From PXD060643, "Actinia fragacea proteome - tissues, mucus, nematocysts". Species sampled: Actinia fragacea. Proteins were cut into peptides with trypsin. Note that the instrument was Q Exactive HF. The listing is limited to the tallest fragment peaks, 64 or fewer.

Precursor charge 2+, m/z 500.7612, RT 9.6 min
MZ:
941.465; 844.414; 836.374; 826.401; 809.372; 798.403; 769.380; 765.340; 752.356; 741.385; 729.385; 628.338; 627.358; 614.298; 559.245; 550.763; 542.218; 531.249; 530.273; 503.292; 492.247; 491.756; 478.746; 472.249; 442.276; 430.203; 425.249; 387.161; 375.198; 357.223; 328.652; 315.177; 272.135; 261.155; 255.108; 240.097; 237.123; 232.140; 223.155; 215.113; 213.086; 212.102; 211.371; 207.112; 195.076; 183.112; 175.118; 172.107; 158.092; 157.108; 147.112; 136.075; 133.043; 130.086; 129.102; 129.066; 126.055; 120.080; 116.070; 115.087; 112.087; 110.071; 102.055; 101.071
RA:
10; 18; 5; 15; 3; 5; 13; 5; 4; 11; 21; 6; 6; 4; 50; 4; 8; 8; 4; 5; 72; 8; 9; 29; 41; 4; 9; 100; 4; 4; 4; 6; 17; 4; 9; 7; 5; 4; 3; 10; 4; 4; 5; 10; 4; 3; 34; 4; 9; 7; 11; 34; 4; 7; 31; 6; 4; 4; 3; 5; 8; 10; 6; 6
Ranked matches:
#1 RDTGEPLGR, probability 0.99
Precursor error: -1.9 ppm | Explained intensity: 52% | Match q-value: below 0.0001 | Protein match: Heat shock protein HSP 90-alpha-like (LOC116301725, A0A6P8IJR4) | Location: 173-181 | Precursor neutral mass: 999.508 Da | Stretches of unproven order: none
Peak identities: y1 = 175.118, y2 = 232.140, y4 = 442.276, y6 = 628.338, y7 = 729.385, y8 = 844.414, b2 = 272.135, b4 = 430.203, b5 = 559.245, b6^2+ = 328.652, b7 = 769.380, b8 = 826.401, y1-H2O = 157.108, y1-NH3 = 158.092, y2-NH3 = 215.113, y4-NH3 = 425.249, b2-NH3 = 255.108, b5-NH3 = 542.218, b7-NH3 = 752.356, b8-NH3 = 809.372, a5 = 531.249, a7 = 741.385, a8 = 798.403, precursor-H2O^2+ = 491.756, precursor-NH3^2+ = 492.247, imm. E = 102.055, imm. R-NH3 = 112.087